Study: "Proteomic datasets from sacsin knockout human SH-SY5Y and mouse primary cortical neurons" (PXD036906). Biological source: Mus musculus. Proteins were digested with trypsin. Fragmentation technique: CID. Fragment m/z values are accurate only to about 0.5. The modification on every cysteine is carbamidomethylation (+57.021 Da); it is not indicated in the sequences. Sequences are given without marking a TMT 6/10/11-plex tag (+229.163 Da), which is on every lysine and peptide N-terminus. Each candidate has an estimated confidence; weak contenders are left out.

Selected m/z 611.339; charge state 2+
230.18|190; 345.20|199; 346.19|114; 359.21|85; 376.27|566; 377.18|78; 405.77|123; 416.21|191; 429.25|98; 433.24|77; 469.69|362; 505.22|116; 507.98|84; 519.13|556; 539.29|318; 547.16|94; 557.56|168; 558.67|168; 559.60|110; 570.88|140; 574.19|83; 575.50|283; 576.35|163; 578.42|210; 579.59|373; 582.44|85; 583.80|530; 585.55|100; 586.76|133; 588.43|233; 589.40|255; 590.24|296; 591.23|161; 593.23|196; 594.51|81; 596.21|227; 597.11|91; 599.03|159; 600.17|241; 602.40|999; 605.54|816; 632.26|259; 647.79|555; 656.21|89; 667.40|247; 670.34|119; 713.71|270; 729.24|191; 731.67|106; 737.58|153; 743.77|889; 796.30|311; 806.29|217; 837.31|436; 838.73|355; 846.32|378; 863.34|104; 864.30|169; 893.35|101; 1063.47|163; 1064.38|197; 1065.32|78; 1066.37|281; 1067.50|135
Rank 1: ADTDVDK
Confidence: 85%
Mods: only the fixed ones; Calculated mass: 1220.6654 Da; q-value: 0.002; Organism: Mus musculus; Observed mass: 1220.663 Da; Order not fixed by the main ion series: A1-D2, T3-D4, V5-D6
What each peak is: [(359.21, "y1-17"), (376.27, "y1"), (377.18, "y1 iso1"), (416.21, "b2"), (590.24, "y3"), (602.40, "prec-18^2"), (632.26, "b4"), (806.29, "y5"), (846.32, "b6")]